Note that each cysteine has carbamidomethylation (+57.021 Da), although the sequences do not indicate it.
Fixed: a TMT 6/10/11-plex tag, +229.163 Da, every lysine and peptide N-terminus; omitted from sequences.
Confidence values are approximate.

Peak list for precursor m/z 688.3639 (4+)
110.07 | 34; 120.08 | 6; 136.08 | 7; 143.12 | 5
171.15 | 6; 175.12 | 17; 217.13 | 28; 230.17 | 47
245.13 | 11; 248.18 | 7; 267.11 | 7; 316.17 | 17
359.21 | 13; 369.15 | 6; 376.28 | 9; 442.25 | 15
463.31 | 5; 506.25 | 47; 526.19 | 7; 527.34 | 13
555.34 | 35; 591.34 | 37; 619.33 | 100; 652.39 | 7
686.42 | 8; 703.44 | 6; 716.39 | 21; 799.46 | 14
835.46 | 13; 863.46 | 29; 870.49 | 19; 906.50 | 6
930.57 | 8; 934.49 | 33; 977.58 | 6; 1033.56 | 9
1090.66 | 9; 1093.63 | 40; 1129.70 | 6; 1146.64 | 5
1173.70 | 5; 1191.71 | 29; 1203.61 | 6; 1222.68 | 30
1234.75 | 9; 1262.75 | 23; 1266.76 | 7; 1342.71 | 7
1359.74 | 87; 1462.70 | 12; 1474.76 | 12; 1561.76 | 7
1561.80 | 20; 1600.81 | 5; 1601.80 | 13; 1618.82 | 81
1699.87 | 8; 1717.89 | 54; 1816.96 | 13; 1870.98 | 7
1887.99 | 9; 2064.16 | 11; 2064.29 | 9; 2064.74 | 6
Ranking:
#1 EM[Oxidation]IPFAVVGSDHEYQVNGKR (prob. 0.99)
PTMs: oxidation on M2 | Precursor error: +0.1 ppm | Explained intensity: 82% | Bonds covered: 16 of 19 | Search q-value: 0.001 | From protein: Septin-9 (SEPTIN9, Q9UHD8) | Species: Homo sapiens | Neutral mass: 2749.426 Da
Identified fragments:
b3	619.33
y9	1359.74
y12	1618.82
y13	1717.89
b2	506.25
intact tag	230.17
y7	1093.63
a3	591.34
b3-CH4SO	555.34
imm. H	110.07
b6	934.49
y8	1222.68
b5	863.46
int. PF-CO	217.13
b4	716.39
y11	1561.80
b6-CH4SO	870.49
int. PFA	316.17
y1	175.12
b2-CH4SO	442.25
b5-CH4SO	799.46
b1	359.21
y14	1816.96
y12-NH3	1601.80
a5	835.46
y10	1474.76
int. PF	245.13
b7	1033.56
y15	1887.99
y6	930.57
y13-H2O	1699.87
y4-NH3	686.42
b4-CH4SO	652.39
int. HE	267.11
imm. Y	136.08
y9-NH3	1342.71
y15-NH3	1870.98
imm. F	120.08
y4	703.44
a6	906.50
y12-H2O	1600.81

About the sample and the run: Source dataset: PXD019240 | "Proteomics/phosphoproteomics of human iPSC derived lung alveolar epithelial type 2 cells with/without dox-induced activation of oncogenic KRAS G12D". The biological source of the sample is Homo sapiens. Experimental condition: strain: iPSC line with NKX2-1 GFP and SFTPC tdTomato reporters; material: iPSC-derived alveolar epithelial type 2 cells; genotype: doxycycline-inducible KRAS G12D in AAVS1; extract: whole proteome; tmt mix: doxycycline vs vehicle. Protease: trypsin. Instrument for these spectra: Q Exactive HF-X. Peaks come from MaxQuant's processed lists, in which most multiply charged fragments are given as 1+.